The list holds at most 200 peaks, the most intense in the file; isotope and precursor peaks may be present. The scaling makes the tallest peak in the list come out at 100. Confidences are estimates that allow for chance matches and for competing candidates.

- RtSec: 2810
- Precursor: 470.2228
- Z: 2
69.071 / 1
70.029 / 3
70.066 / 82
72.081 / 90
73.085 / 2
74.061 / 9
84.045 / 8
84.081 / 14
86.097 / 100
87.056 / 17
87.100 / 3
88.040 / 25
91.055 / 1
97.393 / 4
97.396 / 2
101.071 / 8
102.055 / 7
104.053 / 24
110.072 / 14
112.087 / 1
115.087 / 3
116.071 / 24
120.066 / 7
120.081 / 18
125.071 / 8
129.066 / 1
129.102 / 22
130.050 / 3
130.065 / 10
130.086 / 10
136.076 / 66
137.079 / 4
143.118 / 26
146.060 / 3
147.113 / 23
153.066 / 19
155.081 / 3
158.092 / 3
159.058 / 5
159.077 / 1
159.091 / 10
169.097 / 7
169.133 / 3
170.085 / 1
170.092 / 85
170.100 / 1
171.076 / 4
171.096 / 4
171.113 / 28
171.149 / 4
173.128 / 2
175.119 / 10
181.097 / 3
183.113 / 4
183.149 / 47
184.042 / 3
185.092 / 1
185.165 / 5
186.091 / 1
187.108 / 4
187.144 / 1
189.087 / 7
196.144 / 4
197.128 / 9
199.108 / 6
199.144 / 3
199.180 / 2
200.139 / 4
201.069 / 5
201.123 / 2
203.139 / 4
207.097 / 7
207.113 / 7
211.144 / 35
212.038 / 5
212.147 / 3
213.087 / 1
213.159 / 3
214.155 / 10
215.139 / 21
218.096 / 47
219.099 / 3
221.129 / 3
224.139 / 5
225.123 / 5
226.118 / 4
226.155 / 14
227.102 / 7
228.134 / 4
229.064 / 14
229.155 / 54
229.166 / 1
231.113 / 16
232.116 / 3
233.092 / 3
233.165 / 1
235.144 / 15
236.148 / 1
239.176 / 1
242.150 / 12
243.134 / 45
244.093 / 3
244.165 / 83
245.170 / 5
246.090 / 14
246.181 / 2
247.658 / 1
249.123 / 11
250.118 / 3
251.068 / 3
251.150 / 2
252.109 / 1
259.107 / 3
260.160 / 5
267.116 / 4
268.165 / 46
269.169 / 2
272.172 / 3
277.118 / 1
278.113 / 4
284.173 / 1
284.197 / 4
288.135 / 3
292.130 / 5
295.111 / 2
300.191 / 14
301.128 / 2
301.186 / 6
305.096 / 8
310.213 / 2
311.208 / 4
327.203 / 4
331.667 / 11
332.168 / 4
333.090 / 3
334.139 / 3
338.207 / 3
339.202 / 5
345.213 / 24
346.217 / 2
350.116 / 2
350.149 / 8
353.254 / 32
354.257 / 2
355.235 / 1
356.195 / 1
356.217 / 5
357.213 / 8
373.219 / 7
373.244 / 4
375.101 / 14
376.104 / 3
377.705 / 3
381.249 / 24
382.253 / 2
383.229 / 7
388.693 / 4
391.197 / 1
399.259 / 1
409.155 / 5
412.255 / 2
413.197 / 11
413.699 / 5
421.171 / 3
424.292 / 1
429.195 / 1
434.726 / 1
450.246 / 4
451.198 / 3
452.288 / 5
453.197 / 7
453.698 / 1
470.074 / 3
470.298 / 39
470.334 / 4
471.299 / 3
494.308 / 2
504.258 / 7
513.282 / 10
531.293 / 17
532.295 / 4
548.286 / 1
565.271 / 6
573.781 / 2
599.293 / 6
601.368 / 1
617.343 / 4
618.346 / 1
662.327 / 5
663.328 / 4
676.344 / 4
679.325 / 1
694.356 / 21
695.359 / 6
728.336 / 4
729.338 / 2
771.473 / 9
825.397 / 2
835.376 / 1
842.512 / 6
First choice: NMYWTPK, probability 99%
Precursor error: -1.0 ppm | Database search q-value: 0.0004 | Source protein: Fumarylacetoacetase (PLOB_00026207, A0ABN8NUT5) | Residues: 321-327 | Species: Porites lobata | Order not shown by the fragments: none
Assigned peaks: y1 = 147.11 | y2 = 244.17 | y3 = 345.21 | y4 = 531.29 | y5 = 694.36 | y6 = 825.40 | y6++ = 413.20 | b2 = 246.09 | b3 = 409.16 | y1-H2O = 129.10 | y1-NH3 = 130.09 | y2-H2O = 226.16 | y3-H2O = 327.20 | y4-H2O = 513.28 | y5-H2O = 676.34 | b2-NH3 = 229.06 | a1 = 87.06 | a2 = 218.10 | YWT internal = 451.20 | immonium P = 70.07 | immonium T = 74.06 | immonium K-NH3 = 84.08 | immonium M = 104.05 | immonium Y = 136.08 | immonium W = 159.09 | immonium Y iso1 = 137.08 | a2 iso1 = 219.10 | y2 iso1 = 245.17 | y3 iso1 = 346.22 | y6++ iso1 = 413.70 | y4 iso1 = 532.30 | y5 iso1 = 695.36

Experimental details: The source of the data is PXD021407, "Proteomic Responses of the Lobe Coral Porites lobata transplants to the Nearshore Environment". Species of origin: Porites lobata. Experimental condition: material: coral fragment; extract: host S9 post-mitochondrial protein fraction, tryptic digest. The proteins underwent trypsin digestion. Instrument: Q Exactive; fragmentation: HCD.